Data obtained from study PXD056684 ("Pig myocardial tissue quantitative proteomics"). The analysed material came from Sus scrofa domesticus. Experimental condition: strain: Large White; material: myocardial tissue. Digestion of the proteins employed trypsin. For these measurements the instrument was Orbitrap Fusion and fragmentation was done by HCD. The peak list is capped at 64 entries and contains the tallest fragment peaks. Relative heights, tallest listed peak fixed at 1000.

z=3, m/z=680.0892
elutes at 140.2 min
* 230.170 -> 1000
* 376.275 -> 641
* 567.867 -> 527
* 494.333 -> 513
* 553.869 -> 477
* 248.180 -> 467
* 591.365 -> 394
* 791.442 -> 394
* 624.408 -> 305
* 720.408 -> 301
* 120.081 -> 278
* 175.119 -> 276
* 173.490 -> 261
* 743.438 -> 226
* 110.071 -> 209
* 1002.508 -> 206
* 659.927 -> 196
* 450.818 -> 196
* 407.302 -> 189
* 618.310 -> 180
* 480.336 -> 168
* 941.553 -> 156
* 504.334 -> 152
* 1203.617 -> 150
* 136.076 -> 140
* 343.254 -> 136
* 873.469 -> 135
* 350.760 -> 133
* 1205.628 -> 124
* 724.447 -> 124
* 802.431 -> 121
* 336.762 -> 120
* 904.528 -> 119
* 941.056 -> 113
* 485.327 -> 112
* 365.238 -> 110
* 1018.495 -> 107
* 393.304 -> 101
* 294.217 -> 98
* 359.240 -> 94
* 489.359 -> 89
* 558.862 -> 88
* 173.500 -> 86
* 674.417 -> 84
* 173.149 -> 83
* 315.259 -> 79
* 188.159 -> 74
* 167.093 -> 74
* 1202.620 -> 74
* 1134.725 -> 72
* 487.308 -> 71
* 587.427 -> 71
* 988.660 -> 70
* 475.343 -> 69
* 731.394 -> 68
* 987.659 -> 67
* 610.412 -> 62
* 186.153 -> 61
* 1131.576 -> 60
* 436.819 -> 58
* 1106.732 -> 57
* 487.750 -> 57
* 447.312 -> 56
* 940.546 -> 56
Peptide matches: {"(+229.16)-K(+229.16)LLSSFLAESQK(+229.16)": "firm"}
Mods: a TMT 6/10/11-plex tag on the N-terminus, a TMT 6/10/11-plex tag on K1 and a TMT 6/10/11-plex tag on K12; Calculated monoisotopic mass: 2037.2443 Da; Explained intensity: 55%; Bonds covered: 11 of 11; From protein: Acyl-CoA thioesterase 9 (ACOT9, A0A8W4FG64); Residues: 84-95
Peak identities: y_1 (376.275), y_2 (504.334), y_3 (591.365), y_4 (720.408), y_5 (791.442), y_6 (904.528), b_1 (587.427), b_1^2 (294.217), b_2^2 (350.760), b_3^2 (407.302), b_4^2 (450.818), b_5 (987.659), b_5^2 (494.333), b_6 (1134.725), b_6^2 (567.867), b_7^2 (624.408), b_8^2 (659.927), b_9^2 (724.447), y_2-17 (487.308), b_5-18^2 (485.327), b_6-18^2 (558.862), a_6 (1106.732), p-17^3 (674.417), immonium F (120.081), whole tag (230.170), b_5 isotope (988.660)